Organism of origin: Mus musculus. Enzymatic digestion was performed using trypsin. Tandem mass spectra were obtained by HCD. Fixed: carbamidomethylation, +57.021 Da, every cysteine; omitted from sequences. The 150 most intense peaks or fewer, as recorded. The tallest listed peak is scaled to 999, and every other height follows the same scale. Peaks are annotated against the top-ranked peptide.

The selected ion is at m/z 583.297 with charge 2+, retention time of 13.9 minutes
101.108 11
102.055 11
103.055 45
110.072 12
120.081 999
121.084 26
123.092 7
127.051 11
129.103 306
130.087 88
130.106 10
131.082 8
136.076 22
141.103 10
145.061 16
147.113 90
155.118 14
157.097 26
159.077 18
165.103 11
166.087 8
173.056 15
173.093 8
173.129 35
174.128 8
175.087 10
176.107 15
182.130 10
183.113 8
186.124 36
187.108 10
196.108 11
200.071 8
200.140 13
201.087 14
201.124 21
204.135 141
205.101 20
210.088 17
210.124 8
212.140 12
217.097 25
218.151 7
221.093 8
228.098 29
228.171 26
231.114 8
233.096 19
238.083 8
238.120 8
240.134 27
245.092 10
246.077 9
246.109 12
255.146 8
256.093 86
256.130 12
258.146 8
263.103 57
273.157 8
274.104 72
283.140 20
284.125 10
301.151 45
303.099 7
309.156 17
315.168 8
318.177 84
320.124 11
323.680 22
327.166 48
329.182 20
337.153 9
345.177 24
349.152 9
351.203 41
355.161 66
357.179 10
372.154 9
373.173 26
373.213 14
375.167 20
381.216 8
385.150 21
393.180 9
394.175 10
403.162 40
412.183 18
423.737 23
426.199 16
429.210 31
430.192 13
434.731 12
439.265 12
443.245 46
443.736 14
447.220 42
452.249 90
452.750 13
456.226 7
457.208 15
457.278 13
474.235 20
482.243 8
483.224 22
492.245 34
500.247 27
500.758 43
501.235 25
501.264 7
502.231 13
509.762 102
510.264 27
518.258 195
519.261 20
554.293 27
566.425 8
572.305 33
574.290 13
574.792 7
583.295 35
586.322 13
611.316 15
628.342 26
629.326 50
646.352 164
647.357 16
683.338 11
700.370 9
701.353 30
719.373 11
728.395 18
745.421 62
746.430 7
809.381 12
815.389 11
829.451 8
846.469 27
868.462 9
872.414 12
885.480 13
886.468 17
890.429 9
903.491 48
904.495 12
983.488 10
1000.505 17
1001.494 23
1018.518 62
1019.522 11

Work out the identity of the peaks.
immonium K 101.108
immonium E 102.055
immonium F 120.081
immonium F iso1 121.084
y1-H2O 129.103
y1-NH3 130.087
y1-H2O iso1 130.106
internal-GT-CO 131.082
internal-N[+0.9840]G-CO 145.061
y1 147.113
internal-GT 159.077
internal-N[+0.9840]G 173.056
internal-AE-CO 173.093
internal-TV-CO 173.129
internal-TV-H2O 183.113
y2-H2O 186.124
y2-NH3 187.108
internal-KA 200.140
internal-AE 201.087
internal-TV 201.124
y2 204.135
internal-VK 228.171
internal-GTV-H2O 240.134
b2-H2O 245.092
b2-NH3 246.077
internal-N[+0.9840]GT-H2O 256.093
internal-GTV 258.146
b2 263.103
internal-N[+0.9840]GT 274.104
y3-NH3 301.151
b3-NH3 303.099
y6-NH3++ 315.168
y3 318.177
b3 320.124
y6++ 323.680
internal-KAE 329.182
internal-AENG 372.154
internal-N[+0.9840]GTV 373.173
y7++ 373.213
b4-H2O 403.162
y8++ 423.737
y4-H2O 429.210
y4-NH3 430.192
y9-H2O++ 443.245
y9-NH3++ 443.736
y4 447.220
y9++ 452.249
y9++ iso1 452.750
y5-H2O 500.247
y10-H2O++ 500.758
y5-NH3 501.235
y10-H2O++ iso1 501.264
b5-H2O 502.231
y10++ 509.762
y10++ iso1 510.264
y5 518.258
y5 iso1 519.261
prec-H2O++ 574.290
prec-H2O++ iso1 574.792
prec++ 583.295
y6-H2O 628.342
y6-NH3 629.326
y6 646.352
y6 iso1 647.357
b7 719.373
y7-NH3 728.395
y7 745.421
y7 iso1 746.430
y8 846.469
y9-H2O 885.480
y9-NH3 886.468
y9 903.491
y9 iso1 904.495
y10-H2O 1000.505
y10-NH3 1001.494
y10 1018.518
y10 iso1 1019.522

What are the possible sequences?
FN[+0.9840]GTVKAENGK
Confidence: very high, 99%

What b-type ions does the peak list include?
b2, b3 and b7.

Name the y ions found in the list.
y1, y2, y3, y4, y5, y6, y7, y8, y9 and y10.